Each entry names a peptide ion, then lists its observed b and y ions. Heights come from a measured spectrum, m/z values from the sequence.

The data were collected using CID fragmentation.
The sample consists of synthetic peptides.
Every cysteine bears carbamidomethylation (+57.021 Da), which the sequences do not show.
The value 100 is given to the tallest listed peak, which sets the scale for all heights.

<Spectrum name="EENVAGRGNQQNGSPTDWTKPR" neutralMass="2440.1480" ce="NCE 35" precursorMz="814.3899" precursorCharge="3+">
<m_z>259.092 272.172 344.200 373.135 400.267 452.238 472.204 501.314 528.247 543.241 544.280 572.791 592.276 600.262 629.812 649.298 677.808 687.394 693.842 721.324 756.363 757.871 769.851 802.421 843.403 877.888 903.468 921.454 927.428 949.964 970.928 985.483 1000.521 1021.452 1035.017 1055.486 1085.499 1087.553 1092.039 1134.025 1144.575 1156.560 1183.545 1258.617 1297.588 1354.609 1441.641 1754.769</m_z>
<h>2 11 9 7 7 7 9 48 2 14 14 16 9 7 14 11 5 43 14 32 20 20 59 70 7 7 9 2 11 41 11 52 100 5 11 11 5 11 27 2 20 2 9 11 7 5 11 2</h>
<ann>"b2" "y2" "y5++" "b3" "y3" "y7++" "b4" "y4" "b10++" "b5" "y9++" "y10++" "b11++" "b6" "y11++" "b12++" "b13++" "y5" "y12++" "b14++" "b7" "y13++" "b15++" "y6" "y15++" "b17++" "y7" "y16++" "b9" "y17++" "b18++" "y18++" "y8" "b19++" "y19++" "b10" "b20++" "y9" "y20++" "b21++" "y10" "y21++" "b11" "y11" "b12" "b13" "b14" "b17"</ann>
</Spectrum>

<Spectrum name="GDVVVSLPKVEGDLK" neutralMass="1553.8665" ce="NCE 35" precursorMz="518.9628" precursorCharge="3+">
<m_z>173.056 260.197 272.124 371.193 443.256 470.261 497.800 499.798 543.314 557.293 562.322 592.848 642.382 648.346 670.377 691.916</m_z>
<h>2 3 12 10 8 8 1 11 31 3 1 100 99 3 2 33</h>
<ann>"b2" "y2" "b3" "b4" "y8++" "b5" "b10++" "y9++" "y10++" "b6" "b11++" "y11++" "y12++" "b13++" "b7" "y13++"</ann>
</Spectrum>

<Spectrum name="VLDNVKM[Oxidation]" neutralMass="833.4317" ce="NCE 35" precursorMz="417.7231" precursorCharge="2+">
<m_z>166.053 213.160 294.148 328.187 368.189 393.217 442.230 507.260 541.298 622.286 669.393 735.371</m_z>
<h>5 29 6 6 5 3 2 8 6 100 5 9</h>
<ann>"y1" "b2" "y2" "b3" "y6++" "y3" "b4" "y4" "b5" "y5" "b6" "y6"</ann>
</Spectrum>

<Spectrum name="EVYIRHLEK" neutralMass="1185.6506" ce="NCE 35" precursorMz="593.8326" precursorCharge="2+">
<m_z>229.118 276.155 389.239 392.182 398.245 399.716 456.259 479.777 505.266 520.780 526.298 529.311 661.367 682.399 795.484 798.426 911.510 958.547 1040.552 1057.615</m_z>
<h>11 13 17 10 4 6 14 49 3 100 25 77 29 30 20 34 48 32 46 3</h>
<ann>"b2" "y2" "y3" "b3" "y6++" "b6++" "b7++" "y7++" "b4" "b8++" "y4" "y8++" "b5" "y5" "y6" "b6" "b7" "y7" "b8" "y8"</ann>
</Spectrum>

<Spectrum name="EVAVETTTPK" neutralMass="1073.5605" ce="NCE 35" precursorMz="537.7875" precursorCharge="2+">
<m_z>229.118 244.166 300.155 345.213 388.213 399.224 423.732 446.261 547.309 676.351 730.362 775.420 831.409 846.457</m_z>
<h>8 11 6 14 5 4 10 7 28 100 2 13 1 23</h>
<ann>"b2" "y2" "b3" "y3" "y7++" "b4" "y8++" "y4" "y5" "y6" "b7" "y7" "b8" "y8"</ann>
</Spectrum>

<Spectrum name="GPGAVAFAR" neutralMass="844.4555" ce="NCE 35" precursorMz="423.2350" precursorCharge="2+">
<m_z>155.081 175.119 212.103 246.156 282.169 283.140 382.208 393.224 394.724 453.246 464.262 563.330 600.314 634.367 671.351 691.389</m_z>
<h>7 2 6 5 2 42 60 26 12 14 100 89 3 8 2 28</h>
<ann>"b2" "y1" "b3" "y2" "y5++" "b4" "b5" "y3" "y8++" "b6" "y4" "y5" "b7" "y6" "b8" "y7"</ann>
</Spectrum>

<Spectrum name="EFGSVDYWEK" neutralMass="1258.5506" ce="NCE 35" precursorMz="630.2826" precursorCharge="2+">
<m_z>276.155 277.118 421.172 462.235 492.227 520.240 565.761 625.298 740.325 839.393 926.425 983.447 984.410 1113.452</m_z>
<h>7 3 1 15 10 2 1 6 100 35 5 18 8 1</h>
<ann>"y2" "b2" "b4" "y3" "y8++" "b5" "y9++" "y4" "y5" "y6" "y7" "y8" "b8" "b9"</ann>
</Spectrum>

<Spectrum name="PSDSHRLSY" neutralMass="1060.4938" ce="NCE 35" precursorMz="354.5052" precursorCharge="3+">
<m_z>182.081 185.092 262.609 269.113 269.653 300.119 338.182 340.659 382.197 387.151 397.201 439.212 440.717 482.728 538.298 680.311</m_z>
<h>32 4 4 17 2 55 16 22 41 2 16 16 72 100 14 1</h>
<ann>"y1" "b2" "b5++" "y2" "y4++" "b3" "y5++" "b6++" "y3" "b4" "b7++" "y7++" "b8++" "y8++" "y4" "b6"</ann>
</Spectrum>

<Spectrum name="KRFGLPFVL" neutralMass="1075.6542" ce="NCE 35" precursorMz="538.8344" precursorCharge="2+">
<m_z>231.170 245.150 285.203 423.753 473.287 474.787 475.292 602.377 699.430 846.498 945.567 948.567</m_z>
<h>6 8 1 17 100 3 16 26 2 15 2 2</h>
<ann>"y2" "b4++" "b2" "b7++" "b8++" "y8++" "y4" "b5" "b6" "b7" "b8" "y8"</ann>
</Spectrum>